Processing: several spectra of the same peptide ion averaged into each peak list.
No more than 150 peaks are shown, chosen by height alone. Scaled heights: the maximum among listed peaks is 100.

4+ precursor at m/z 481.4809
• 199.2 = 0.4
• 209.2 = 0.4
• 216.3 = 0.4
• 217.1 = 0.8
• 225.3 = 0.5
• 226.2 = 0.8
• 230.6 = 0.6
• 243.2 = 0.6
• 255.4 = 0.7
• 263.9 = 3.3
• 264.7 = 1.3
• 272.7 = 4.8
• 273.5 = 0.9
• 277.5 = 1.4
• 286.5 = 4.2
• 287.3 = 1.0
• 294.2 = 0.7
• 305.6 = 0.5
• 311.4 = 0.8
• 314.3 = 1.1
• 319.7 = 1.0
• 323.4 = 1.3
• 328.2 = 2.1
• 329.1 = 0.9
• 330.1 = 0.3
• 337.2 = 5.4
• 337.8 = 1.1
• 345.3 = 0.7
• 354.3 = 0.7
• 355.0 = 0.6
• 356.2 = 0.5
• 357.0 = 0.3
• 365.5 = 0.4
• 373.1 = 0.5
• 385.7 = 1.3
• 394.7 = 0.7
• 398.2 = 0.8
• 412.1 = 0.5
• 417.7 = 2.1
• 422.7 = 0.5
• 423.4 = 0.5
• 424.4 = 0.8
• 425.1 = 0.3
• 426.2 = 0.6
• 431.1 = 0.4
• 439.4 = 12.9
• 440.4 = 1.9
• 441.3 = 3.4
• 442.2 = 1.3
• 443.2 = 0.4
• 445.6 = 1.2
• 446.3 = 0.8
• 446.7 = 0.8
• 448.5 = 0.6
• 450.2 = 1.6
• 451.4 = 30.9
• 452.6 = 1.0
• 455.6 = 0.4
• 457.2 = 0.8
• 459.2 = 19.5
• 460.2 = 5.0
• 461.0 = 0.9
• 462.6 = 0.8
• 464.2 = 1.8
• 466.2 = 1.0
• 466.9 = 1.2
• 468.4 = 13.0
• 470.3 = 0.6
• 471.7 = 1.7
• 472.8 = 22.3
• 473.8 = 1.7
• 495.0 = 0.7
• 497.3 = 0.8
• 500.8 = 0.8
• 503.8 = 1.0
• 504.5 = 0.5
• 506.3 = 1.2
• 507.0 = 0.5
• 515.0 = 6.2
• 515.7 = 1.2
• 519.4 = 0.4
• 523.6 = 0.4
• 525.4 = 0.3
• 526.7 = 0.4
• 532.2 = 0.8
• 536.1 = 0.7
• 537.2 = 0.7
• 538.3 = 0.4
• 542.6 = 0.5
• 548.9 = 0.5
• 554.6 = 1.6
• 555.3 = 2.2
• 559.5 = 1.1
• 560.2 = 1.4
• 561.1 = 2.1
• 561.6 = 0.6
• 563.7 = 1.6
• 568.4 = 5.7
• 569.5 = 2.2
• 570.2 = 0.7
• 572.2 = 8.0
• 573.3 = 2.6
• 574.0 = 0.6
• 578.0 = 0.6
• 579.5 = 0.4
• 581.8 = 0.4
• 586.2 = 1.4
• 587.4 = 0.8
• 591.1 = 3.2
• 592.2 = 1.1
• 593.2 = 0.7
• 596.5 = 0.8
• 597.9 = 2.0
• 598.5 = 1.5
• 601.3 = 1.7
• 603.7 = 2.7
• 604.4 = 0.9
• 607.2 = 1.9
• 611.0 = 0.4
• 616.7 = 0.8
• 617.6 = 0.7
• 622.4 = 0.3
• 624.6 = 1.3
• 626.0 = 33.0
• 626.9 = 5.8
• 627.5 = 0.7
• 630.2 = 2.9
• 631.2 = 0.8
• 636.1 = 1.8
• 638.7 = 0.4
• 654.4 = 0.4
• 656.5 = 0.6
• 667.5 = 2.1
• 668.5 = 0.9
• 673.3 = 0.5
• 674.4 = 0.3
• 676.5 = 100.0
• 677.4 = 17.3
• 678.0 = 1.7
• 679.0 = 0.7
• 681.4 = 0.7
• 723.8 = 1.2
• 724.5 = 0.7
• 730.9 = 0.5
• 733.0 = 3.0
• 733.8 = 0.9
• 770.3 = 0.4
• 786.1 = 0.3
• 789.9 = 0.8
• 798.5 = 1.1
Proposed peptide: NKSEITDEEYKEFYK, almost certain
PTMs: none | Theoretical neutral mass: 1921.8945 Da | From protein: Chaperone protein HtpG (htpG, P0A6Z3) | Species: Escherichia coli
Assigned peaks: b6++ 337.2, y6++ 439.4, b4-H2O 441.3, b4-H2O isotope 442.2, y10+++ 451.4, b4 or b8++ 459.2, b5 572.2, b5 isotope 573.3, y9++ 626.0, y10++ 676.5, y11++ 733.0

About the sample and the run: Sample origin: Escherichia coli. Fragmentation mode: CID. The fragment scans are low resolution (about ±0.5 m/z).